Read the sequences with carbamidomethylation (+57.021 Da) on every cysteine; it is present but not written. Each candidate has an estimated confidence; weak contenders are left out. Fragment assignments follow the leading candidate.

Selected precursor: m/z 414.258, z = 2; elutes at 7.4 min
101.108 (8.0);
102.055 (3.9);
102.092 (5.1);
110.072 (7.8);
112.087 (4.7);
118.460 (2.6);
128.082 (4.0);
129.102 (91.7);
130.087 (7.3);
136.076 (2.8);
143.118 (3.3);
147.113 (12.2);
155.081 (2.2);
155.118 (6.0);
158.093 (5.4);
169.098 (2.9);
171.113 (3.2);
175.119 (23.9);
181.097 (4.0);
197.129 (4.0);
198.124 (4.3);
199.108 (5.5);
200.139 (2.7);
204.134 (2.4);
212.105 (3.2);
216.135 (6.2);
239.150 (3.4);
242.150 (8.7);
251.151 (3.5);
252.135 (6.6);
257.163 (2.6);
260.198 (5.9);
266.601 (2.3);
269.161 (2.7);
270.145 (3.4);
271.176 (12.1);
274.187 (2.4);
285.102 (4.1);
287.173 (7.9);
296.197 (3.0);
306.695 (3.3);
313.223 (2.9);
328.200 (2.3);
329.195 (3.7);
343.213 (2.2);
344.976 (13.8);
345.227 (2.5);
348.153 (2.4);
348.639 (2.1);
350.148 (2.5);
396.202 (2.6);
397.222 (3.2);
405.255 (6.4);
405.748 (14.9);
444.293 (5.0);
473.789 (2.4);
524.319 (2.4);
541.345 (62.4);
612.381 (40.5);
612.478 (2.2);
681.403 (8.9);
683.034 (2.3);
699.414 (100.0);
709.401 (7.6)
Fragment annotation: [(101.108, "a_1"), (112.087, "R-NH3 immonium"), (143.118, "internal VA-CO"), (158.093, "y_1-NH3"), (169.098, "internal AP"), (171.113, "internal VA"), (175.119, "y_1"), (197.129, "internal PV"), (198.124, "b_2-H2O"), (199.108, "b_2-NH3"), (216.135, "b_2"), (242.150, "b_5²⁺"), (269.161, "b_3-H2O"), (270.145, "b_3-NH3"), (271.176, "y_5²⁺"), (287.173, "b_3"), (296.197, "internal PVV"), (306.695, "y_6²⁺"), (328.200, "y_3-NH3"), (345.227, "y_3"), (405.255, "precursor-H2O²⁺"), (405.748, "precursor-NH3²⁺"), (444.293, "y_4"), (524.319, "y_5-NH3"), (541.345, "y_5"), (612.381, "y_6"), (681.403, "y_7-H2O"), (699.414, "y_7")]
Matches:
- KSAPVVAR, 0.98
Bond coverage: 6 of 7 | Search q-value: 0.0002 | Residues whose order the peaks leave open: V6-A7

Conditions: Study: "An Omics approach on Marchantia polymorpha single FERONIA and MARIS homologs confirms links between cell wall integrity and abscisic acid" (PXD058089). Source organism: Marchantia polymorpha. Sample conditions: run type: fraction series; material: thallus with rhizoids; pooled conditions: Tak-1, Tak-2, Mpfer-1, Mpmri-1; extract: strong cation exchange fractionation; fraction: SCX fraction 8. The peptides result from digestion with trypsin. Instrument: Q Exactive Plus, HCD.